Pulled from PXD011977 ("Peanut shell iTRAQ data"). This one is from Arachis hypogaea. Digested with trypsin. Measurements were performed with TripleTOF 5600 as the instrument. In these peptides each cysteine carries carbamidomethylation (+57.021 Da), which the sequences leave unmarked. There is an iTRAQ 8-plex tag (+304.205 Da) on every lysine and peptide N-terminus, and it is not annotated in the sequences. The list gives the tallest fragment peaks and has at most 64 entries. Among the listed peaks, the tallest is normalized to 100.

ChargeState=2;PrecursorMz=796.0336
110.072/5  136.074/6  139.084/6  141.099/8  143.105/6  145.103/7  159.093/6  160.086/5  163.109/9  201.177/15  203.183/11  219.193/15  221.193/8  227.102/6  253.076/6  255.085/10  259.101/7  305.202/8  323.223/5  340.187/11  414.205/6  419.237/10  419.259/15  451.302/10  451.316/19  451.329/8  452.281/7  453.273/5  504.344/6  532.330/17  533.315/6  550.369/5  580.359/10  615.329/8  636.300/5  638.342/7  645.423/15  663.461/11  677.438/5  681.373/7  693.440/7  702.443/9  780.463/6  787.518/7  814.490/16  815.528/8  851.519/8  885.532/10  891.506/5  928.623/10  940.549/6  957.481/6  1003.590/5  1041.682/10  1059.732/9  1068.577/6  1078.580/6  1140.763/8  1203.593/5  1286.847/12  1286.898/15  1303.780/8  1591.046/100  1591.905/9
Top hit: NIIGLLLVK
Estimated probability: 90%
Other possibilities: NIIGLILVK [10%]
These differ only by I and L, which have the same mass.
PTMs: only the fixed ones; Elemental formula: C61[13C]14H135N17[15N]2O17; Mass error: -10.5 ppm; Explained intensity: 23%; Bond coverage: 8 of 8; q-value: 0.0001; Order taken from the database: none
Ion assignments for the first candidate:
419.259	b1
451.316	y1
504.344	a2
532.330	b2
645.423	b3
663.461	y3
702.443	b4
787.518	prec-NH3^2
815.528	b5
928.623	b6
1041.682	b7
1059.732	y7
1140.763	b8